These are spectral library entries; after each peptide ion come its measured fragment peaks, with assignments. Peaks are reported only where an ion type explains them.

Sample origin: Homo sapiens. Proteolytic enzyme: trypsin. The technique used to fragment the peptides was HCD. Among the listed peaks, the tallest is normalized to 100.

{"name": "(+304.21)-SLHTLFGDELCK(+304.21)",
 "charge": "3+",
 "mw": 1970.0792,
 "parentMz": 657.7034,
 "masses": [110.071, 120.080, 187.144, 215.138, 305.214, 320.124, 321.698, 363.216, 372.222, 392.245, 419.758, 428.763, 451.319, 477.335, 487.319, 502.298, 505.329, 554.328, 579.316, 588.322, 614.393, 642.388, 667.412, 715.443, 725.425, 743.435, 778.445, 796.455, 856.522, 911.481, 968.503, 1115.571, 1175.635],
 "heights": [24, 10, 5, 6, 13, 5, 53, 100, 67, 22, 10, 13, 34, 9, 5, 4, 77, 45, 7, 14, 10, 19, 26, 6, 4, 14, 6, 15, 5, 10, 25, 18, 5],
 "ann": ["immonium H", "immonium F", "int TL-CO", "int TL", "tag ion", "int FGD", "b3++", "b4-H2O++", "b4++", "b1+", "b5-H2O++", "b5++", "y1+", "a2+", "b2-H2O+", "b6++", "b2+", "y2+", "b8-H2O++", "b8++", "a3+", "b3+", "y3+", "a4+", "b4-H2O+", "b4+", "y4-H2O+", "y4+", "b5+", "y5+", "y6+", "y7+", "b8+"]}
Match probability: 99%